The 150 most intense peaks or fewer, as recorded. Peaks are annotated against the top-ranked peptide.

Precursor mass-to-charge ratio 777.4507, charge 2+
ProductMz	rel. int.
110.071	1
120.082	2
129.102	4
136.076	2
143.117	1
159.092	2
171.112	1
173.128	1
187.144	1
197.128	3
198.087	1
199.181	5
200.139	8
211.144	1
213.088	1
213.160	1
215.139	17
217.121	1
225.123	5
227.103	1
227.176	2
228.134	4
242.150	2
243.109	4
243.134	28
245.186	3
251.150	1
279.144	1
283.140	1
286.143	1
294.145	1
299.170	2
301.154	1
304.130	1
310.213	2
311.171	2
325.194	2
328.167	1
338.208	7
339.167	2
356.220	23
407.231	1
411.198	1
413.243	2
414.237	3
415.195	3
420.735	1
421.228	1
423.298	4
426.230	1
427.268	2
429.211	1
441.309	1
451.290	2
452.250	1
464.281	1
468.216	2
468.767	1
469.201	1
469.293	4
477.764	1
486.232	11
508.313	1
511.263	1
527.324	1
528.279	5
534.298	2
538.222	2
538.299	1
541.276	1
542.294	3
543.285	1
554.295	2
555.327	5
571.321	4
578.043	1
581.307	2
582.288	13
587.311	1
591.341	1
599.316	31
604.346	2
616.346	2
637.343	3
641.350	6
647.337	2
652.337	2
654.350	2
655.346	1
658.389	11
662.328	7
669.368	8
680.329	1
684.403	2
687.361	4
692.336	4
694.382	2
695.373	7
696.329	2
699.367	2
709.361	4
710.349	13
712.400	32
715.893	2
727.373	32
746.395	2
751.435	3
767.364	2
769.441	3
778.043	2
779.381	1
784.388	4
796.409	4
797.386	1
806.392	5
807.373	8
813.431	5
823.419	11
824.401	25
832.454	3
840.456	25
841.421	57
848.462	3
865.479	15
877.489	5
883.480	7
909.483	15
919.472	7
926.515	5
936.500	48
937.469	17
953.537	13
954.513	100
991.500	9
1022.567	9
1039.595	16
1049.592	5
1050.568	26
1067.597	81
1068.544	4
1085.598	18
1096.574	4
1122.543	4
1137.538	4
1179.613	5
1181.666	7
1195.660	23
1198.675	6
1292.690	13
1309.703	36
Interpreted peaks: {"954.513": "b9", "1067.597": "b10", "936.500": "b9-H2O", "1309.703": "b12", "243.134": "b2", "1050.568": "b10-NH3", "1195.660": "b11", "356.220": "b3", "1085.598": "y10", "215.139": "a2", "865.479": "b8-H2O", "1292.690": "b12-NH3", "200.139": "int(NI-CO)", "338.208": "b3-H2O", "1181.666": "y11-NH3", "883.480": "b8", "1198.675": "y11", "641.350": "b6", "225.123": "b2-H2O", "1049.592": "b10-H2O", "243.109": "int(QN)", "469.293": "b4", "228.134": "int(NI)", "1068.544": "y10-NH3", "769.441": "b7", "245.186": "y2", "751.435": "b7-H2O", "242.150": "int(LQ)", "299.170": "int(NAL)", "227.176": "y2-H2O", "534.298": "b10++", "451.290": "b4-H2O", "477.764": "b9++", "508.313": "b5-H2O", "468.767": "b9-H2O++", "171.112": "int(IG)", "143.117": "int(IG-CO)"}
Likeliest peptide: ELLIGDKNALQNII
Reliability: 99%
Competing matches: -
PTMs: none; Monoisotopic mass: 1552.8825 Da; Explained intensity: 48%; Source protein: Periostin (Postn, Q62009); Protein positions: 552-565; Protein's organism: Mus musculus; Peptide ends: one end was not made by the enzyme; Order taken from the database: E1-L2, G5-D6

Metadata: Species of origin: Mus musculus. Sample details: strain: CBB6F1; material: mandible (dentary); genotype: wild type; treatment: post-mortem at 21 °C; time: 24 h post-mortem. Cleavage enzyme: trypsin. Which instrument? Q Exactive.